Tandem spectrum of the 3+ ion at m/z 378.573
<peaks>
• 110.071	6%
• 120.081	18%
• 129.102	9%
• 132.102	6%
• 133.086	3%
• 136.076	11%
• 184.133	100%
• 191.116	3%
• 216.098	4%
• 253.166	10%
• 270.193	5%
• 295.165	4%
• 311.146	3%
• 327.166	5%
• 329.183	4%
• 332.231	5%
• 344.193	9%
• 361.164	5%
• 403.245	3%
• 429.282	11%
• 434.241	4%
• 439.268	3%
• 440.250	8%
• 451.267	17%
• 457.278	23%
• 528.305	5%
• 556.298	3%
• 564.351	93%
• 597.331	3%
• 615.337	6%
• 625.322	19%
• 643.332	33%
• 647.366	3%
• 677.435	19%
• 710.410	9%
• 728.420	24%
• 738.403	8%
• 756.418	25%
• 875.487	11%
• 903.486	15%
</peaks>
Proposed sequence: KTNILLRYL
Conf.: near certain
PTMs: none
Monoisotopic mass: 1132.6968 Da
Matched intensity: 39%
Observed mass: 1132.697 Da
Stretches of unproven order: K1-N3
Assignments: 132.102 [y1], 295.165 [y2], 451.267 [y3], 564.351 [y4], 677.435 [y5], 344.193 [b3], 457.278 [b4], 434.241 [y3-NH3], 327.166 [b3-NH3], 439.268 [b4-H2O], 440.250 [b4-NH3], 429.282 [a4], 329.183 [internal TNI], 136.076 [imm. Y]

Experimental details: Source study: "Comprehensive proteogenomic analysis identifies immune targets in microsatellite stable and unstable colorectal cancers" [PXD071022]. Material from Homo sapiens was analysed. Experimental condition: material: primary tumor tissue (colon); clinical group: colorectal adenocarcinoma; extract: HLA class I peptides (W6/32 immunoprecipitation). The spectra come from peptides that were not subjected to protease digestion. Acquired on Orbitrap Ascend.